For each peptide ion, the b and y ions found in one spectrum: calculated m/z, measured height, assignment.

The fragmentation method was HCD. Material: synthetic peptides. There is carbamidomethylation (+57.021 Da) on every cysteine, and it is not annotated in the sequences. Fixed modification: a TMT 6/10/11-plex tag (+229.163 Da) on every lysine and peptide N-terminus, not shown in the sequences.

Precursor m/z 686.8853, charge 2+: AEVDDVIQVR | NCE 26
858.441   333 (b6)
759.372   1000 (b5)
729.425   667 (y6)
644.345   667 (b4)
614.398   1000 (y5)
175.119   333 (y1)

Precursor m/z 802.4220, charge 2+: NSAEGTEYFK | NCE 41
1260.631   150 (y9)
1228.568   140 (b9)
1173.599   140 (y8)
1102.562   220 (y7)
1081.500   310 (b8)
973.519   400 (y6)
918.437   740 (b7)
916.498   170 (y5)
815.450   250 (y4)
789.394   370 (b6)
688.346   310 (b5)
686.407   580 (y3)
631.325   660 (b4)
523.344   640 (y2)
502.282   550 (b3)
431.245   670 (b2)
376.276   1000 (y1)
344.213   800 (b1)

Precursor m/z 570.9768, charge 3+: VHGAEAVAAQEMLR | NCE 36
988.524   53 (y9)
917.487   105 (y8)
818.419   474 (y7)
794.436   158 (b6)
747.382   316 (y6)
723.399   105 (b5)
548.286   105 (y4)
523.319   105 (b3)
466.298   158 (b2)
459.247   105 (y8++)
447.256   53 (b7++)
419.243   105 (y3)
397.722   1000 (b6++)
362.203   895 (b5++)
329.239   53 (b1)
297.682   316 (b4++)
262.163   368 (b3++)
233.652   158 (b2++)
175.119   211 (y1)

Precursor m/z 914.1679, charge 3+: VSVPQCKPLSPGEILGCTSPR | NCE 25
1483.757   333 (y14)
1273.620   202 (y12)
1206.632   333 (y20++)
1186.589   452 (y11)
1163.116   71 (y19++)
1113.582   833 (y18++)
1032.600   119 (b15++)
1001.027   83 (y16++)
976.058   107 (b14++)
921.011   131 (y15++)
919.516   202 (b13++)
903.472   226 (y8)
900.481   298 (b6)
854.995   83 (b12++)
790.388   107 (y7)
777.958   857 (b10++)
742.382   60 (y14++)
740.450   60 (b5)
734.442   512 (b9++)
677.899   71 (b8++)
677.304   119 (y6)
629.373   1000 (b7++)
593.798   60 (y11++)
515.339   702 (b3)
416.271   250 (b2)
359.204   60 (y3)
329.239   428 (b1)
272.172   83 (y2)
175.119   107 (y1)

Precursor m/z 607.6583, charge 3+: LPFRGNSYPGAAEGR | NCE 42
1164.636   20 (b8)
1078.491   100 (y11)
1021.470   20 (y10)
907.427   50 (y9)
823.928   30 (b14++)
820.395   60 (y8)
795.417   40 (b13++)
739.860   180 (y14++)
730.896   50 (b12++)
695.377   150 (b11++)
659.859   240 (b10++)
657.331   600 (y7)
631.348   50 (b9++)
617.800   20 (y12++)
587.375   120 (b3)
582.822   110 (b8++)
560.279   250 (y6)
503.257   80 (y5)
501.290   110 (b7++)
457.774   30 (b6++)
440.307   40 (b2)
432.220   90 (y4)
400.753   10 (b5++)
372.242   80 (b4++)
361.183   60 (y3)
343.254   720 (b1)
329.169   150 (y7++)
232.140   1000 (y2)
175.119   390 (y1)

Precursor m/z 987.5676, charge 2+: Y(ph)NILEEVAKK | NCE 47
1274.808   10 (y7)
1170.565   40 (b7)
1161.724   50 (y6)
1071.496   120 (b6)
1032.682   40 (y5)
942.453   180 (b5)
903.639   50 (y4)
813.411   190 (b4)
804.571   160 (y3)
700.327   350 (b3)
587.243   1000 (b2)
473.200   550 (b1)
376.276   480 (y1)

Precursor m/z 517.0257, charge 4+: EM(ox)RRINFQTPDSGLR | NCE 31
745.384   95 (y7)
660.856   48 (b8++)
644.336   476 (y6)
593.300   48 (b13+++)
569.630   143 (y14+++)
547.283   238 (y5)
545.282   238 (b11+++)
474.589   524 (b9+++)
468.585   143 (y12+++)
440.906   524 (b8+++)
432.257   1000 (y4)
398.220   48 (b7+++)
373.196   48 (y7++)
359.213   381 (b1)
345.224   95 (y3)
322.672   905 (y6++)
175.119   286 (y1)

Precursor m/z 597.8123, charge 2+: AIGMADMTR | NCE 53
788.417   130 (b6)
781.333   30 (y7)
673.390   60 (b5)
602.353   280 (b4)
522.234   30 (y4)
471.313   780 (b3)
414.291   310 (b2)
407.207   460 (y3)
301.207   1000 (b1)
276.167   140 (y2)
175.119   970 (y1)

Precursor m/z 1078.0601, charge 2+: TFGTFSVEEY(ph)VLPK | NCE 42
1470.639   60 (b10)
1227.609   120 (b9)
1098.567   150 (b8)
969.524   90 (b7)
870.456   310 (b6)
783.424   190 (b5)
636.355   230 (b4)
586.413   110 (y3)
535.308   160 (b3)
478.286   140 (b2)
473.328   1000 (y2)
376.276   430 (y1)
331.218   230 (b1)